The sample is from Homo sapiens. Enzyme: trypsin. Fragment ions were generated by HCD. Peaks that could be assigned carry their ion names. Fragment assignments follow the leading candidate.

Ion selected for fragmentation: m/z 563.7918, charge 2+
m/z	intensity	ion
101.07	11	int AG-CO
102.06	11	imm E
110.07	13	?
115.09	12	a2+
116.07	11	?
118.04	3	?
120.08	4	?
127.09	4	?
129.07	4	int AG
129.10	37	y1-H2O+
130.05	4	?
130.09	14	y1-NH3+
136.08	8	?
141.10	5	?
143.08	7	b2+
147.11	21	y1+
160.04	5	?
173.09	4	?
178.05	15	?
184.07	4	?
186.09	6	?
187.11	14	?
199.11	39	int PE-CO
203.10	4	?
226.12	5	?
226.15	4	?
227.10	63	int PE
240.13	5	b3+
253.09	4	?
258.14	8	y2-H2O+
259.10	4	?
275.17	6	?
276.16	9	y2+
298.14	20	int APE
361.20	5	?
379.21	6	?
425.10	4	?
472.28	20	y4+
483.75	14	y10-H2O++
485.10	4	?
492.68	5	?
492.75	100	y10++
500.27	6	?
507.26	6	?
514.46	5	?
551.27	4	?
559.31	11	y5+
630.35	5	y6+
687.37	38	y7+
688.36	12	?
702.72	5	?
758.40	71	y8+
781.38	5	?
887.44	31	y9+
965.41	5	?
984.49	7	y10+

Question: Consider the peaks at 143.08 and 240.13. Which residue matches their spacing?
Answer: Between the peaks lies a gap of 97.05, matching proline (P), for which the residue mass is 97.05.

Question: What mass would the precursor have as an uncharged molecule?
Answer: M = (m/z − 1.00728) × 2 = 1125.569 Da.

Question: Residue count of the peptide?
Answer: Residues: 12.

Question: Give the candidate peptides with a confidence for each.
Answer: AAPEAGASPVEK (confidence 0.99)

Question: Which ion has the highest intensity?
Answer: At m/z 492.75: y10++, corresponding to the last 10 residues (PEAGASPVEK), charge 2+.

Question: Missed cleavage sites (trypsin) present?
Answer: Missed cleavages: none.

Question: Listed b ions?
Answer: b2 and b3.

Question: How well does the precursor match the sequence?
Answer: Computed m/z 563.7906, giving +2.2 ppm error.